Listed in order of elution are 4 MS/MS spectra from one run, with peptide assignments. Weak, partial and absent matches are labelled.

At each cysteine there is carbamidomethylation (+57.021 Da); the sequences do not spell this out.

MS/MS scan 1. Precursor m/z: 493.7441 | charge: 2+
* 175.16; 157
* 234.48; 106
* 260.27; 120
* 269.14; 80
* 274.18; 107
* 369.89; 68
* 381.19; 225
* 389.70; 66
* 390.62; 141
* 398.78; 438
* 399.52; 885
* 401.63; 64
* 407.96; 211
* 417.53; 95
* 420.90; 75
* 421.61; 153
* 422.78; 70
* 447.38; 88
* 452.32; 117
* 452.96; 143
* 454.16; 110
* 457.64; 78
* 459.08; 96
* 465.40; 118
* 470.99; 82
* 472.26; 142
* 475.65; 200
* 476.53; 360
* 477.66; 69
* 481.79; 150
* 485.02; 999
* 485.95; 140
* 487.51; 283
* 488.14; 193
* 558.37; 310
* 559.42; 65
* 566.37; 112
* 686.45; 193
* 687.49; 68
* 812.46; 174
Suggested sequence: GDQQHFVR
Confidence: near certain, 98%
Formula: C42H63N15O13 | Monoisotopic mass: 985.4730 Da | Error: +0.7 ppm | Precursor neutral mass: 985.474 Da | Residues whose order the peaks leave open: none
Ions assigned:
| m/z | ion |
|---|---|
| 175.16 | y1 |
| 274.18 | y2 |
| 407.96 | y6++ |
| 465.40 | y7++ |
| 485.02 | p-H2O++ |
| 558.37 | y4 |
| 559.42 | y4 isotope |
| 566.37 | b5 |
| 686.45 | y5 |
| 687.49 | y5 isotope |
| 812.46 | b7 |

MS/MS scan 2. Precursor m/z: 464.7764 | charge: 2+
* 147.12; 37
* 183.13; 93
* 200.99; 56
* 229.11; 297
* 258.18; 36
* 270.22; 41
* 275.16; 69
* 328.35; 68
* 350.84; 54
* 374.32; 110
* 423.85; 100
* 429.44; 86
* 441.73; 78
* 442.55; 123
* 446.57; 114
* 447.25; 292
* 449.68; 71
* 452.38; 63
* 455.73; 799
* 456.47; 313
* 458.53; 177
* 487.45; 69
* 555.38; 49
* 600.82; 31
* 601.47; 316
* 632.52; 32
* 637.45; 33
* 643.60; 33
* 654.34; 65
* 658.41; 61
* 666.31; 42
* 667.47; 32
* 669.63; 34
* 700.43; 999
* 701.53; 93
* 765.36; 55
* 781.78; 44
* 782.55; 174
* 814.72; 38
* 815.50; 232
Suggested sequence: IDVNLVQK
Confidence: very likely, 95%
Formula: C41H73N11O13 | Monoisotopic mass: 927.5389 Da | Error: -0.7 ppm | Precursor neutral mass: 927.538 Da | Residues whose order the peaks leave open: none
Ions assigned:
| m/z | ion |
|---|---|
| 147.12 | y1 |
| 229.11 | b2 |
| 258.18 | y2-NH3 |
| 275.16 | y2 |
| 328.35 | b3 |
| 350.84 | y6++ |
| 374.32 | y3 |
| 455.73 | p-H2O++ |
| 487.45 | y4 |
| 555.38 | b5 |
| 601.47 | y5 |
| 637.45 | b6-NH3 |
| 654.34 | b6 |
| 700.43 | y6 |
| 701.53 | y6 isotope |
| 765.36 | b7-NH3 |
| 782.55 | b7 |
| 815.50 | y7 |

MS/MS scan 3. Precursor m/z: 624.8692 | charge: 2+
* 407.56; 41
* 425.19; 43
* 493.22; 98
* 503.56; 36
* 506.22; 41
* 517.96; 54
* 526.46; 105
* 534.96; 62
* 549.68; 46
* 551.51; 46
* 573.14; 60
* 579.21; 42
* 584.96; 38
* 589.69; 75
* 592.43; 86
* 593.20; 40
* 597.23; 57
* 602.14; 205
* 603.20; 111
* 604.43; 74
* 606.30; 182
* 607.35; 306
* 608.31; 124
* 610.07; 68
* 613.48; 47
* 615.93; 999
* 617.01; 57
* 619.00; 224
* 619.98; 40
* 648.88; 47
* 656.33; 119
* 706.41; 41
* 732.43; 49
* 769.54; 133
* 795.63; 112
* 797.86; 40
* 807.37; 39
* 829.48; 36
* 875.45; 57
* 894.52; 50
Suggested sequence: QLLVGLVTSYR
Confidence: likely, 65%
Other candidates: anything else (long shot, 35%)
Precursor neutral mass: 1247.724 Da
Ions assigned:
| m/z | ion |
|---|---|
| 526.46 | y4 |
| 615.93 | p-H2O++ |
| 795.63 | y7 |

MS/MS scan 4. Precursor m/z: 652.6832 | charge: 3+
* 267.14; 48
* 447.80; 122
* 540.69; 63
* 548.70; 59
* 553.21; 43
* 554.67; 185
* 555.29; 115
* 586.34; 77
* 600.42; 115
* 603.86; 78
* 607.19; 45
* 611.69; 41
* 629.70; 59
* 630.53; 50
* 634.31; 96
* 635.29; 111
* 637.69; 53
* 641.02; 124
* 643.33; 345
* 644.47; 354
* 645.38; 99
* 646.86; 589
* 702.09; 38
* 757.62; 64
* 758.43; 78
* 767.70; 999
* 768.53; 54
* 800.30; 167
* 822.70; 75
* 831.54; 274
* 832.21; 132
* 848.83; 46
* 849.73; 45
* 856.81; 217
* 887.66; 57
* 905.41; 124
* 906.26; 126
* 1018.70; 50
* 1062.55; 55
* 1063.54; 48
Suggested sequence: no confident match
Precursor neutral mass: 1955.028 Da

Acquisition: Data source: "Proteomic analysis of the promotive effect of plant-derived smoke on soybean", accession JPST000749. The study uses proteomics to examine how plant-derived smoke promotes the growth of soybean. Experimental condition: organism: Glycine max (soybean). Enzymatic digestion was performed using trypsin. The data come from LTQ Orbitrap. Fragment tolerance: 0.5 m/z.